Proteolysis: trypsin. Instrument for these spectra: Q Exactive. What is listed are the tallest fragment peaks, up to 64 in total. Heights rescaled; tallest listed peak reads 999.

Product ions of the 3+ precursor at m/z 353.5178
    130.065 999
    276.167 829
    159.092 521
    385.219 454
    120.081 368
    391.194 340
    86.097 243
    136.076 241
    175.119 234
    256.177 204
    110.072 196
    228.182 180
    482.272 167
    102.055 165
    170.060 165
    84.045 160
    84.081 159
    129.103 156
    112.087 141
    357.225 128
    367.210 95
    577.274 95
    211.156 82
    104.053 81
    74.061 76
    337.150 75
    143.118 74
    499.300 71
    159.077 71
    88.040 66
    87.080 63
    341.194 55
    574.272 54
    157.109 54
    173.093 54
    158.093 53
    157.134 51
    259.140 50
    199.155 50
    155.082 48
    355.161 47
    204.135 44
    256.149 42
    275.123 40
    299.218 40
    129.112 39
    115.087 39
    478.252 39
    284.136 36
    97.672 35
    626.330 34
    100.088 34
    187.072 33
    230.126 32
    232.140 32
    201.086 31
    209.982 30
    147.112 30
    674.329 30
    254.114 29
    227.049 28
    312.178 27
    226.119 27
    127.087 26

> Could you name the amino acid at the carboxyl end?
R, arginine.

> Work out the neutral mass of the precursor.
Multiplying (m/z − 1.00728) by 3 gives a neutral mass of 1057.532 Da.

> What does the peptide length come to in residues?
It contains 8 residues.

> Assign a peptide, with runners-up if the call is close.
RVEPWDTR
Confidence in the match: 0.99

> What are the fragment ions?
- y1, 175.119
- y2, 276.167
- y3, 391.194
- y4, 577.274
- y5, 674.329
- b2, 256.177
- b3, 385.219
- b4, 482.272
- y1-H2O, 157.109
- y1-NH3, 158.093
- y2-NH3, 259.140
- b2-NH3^2, 120.081
- b3-H2O, 367.210
- a1, 129.112
- a2, 228.182
- a3, 357.225
- Imm-T, 74.061
- Imm-E-H2O, 84.045
- Imm-D, 88.040
- Imm-E, 102.055
- Imm-R-NH3, 112.087
- Imm-W, 159.092